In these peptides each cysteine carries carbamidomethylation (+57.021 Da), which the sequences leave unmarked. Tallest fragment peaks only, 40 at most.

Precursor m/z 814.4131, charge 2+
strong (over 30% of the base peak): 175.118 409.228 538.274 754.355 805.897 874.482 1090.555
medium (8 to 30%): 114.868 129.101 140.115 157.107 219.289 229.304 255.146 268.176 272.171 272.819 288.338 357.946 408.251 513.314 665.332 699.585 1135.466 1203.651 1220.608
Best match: RKEVVFDTDEHPR
Confidence: very high, 99%
Runners-up: none
Formula: C70H110N22O23
Share of listed intensity explained: 66%
Backbone bonds with an ion: 6 of 12
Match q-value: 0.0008
Protein: Acetyl-CoA acetyltransferase (HMP0721_1667, E6MHW2)
Protein positions: 214-226
Peak annotations:
y1-H2O: 157.107
y1: 175.118
y2-NH3: 255.146
b2-NH3: 268.176
y2: 272.171
y3: 409.228
b4: 513.314
y4: 538.274
y6: 754.355
precursor-NH3^2: 805.897
b7: 874.482
b9: 1090.555

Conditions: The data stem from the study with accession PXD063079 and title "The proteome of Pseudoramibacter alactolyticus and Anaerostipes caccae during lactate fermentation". Species listed for the study: Anaerostipes caccae and Pseudoramibacter alactolyticus. Sample conditions: material: cells; time: mid-exponential phase. Digestion of the proteins employed trypsin. Spectra were acquired by HCD fragmentation; the instrument was Q Exactive.